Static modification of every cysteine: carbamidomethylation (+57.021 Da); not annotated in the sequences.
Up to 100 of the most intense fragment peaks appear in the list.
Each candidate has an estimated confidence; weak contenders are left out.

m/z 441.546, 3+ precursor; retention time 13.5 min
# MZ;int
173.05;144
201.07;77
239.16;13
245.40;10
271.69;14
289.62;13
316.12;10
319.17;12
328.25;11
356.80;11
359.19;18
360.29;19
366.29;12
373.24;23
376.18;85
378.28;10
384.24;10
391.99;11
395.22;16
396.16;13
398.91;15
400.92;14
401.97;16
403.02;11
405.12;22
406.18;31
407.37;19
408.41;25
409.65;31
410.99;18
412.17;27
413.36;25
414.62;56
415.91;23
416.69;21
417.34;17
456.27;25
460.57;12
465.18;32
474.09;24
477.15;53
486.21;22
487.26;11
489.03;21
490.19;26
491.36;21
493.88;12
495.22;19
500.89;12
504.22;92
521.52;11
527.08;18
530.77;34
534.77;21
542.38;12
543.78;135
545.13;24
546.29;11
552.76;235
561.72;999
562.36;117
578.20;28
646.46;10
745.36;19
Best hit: SLDSRGETTGSGR - 99%
Modifications: none; Formula: C50H87N19O23; Backbone bonds with an ion: 5 of 12; Neutral mass: 1321.616 Da
Explained peaks:
561.72	y(11)++
552.76	y(11)-H2O++
173.05	a(2)
504.22	y(10)++
376.18	y(4)
201.07	b(2)
477.15	y(5)
578.20	y(6)
474.09	b(9)++
373.24	b(7)++

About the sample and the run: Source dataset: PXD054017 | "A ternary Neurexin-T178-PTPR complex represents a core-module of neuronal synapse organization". Organisms in this study: Mus musculus and Rattus norvegicus. Multi-epitope affinity purifications with many antibodies against synaptic proteins, using solubilized mouse brain membranes, were analysed by label-free MS to map trans-synaptic protein networks; IgG and target-knockout APs serve as negative controls. Knockdown of the tetraspanin T178B in cultured neurons tested its role in the Neurexin-T178-PTPR core module. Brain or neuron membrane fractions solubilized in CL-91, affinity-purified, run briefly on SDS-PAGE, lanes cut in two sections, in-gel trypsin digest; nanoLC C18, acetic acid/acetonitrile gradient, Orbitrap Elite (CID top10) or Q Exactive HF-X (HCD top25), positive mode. Conditions of this sample: material: brain membrane fraction; genotype: NRX3 knockout; treatment: affinity purification with anti-NRX3; method: Orbitrap Elite, CID top10. Protein cleavage by trypsin. The experiment used CID for fragmentation. Fragments were measured at unit resolution, so match them within 0.5 m/z.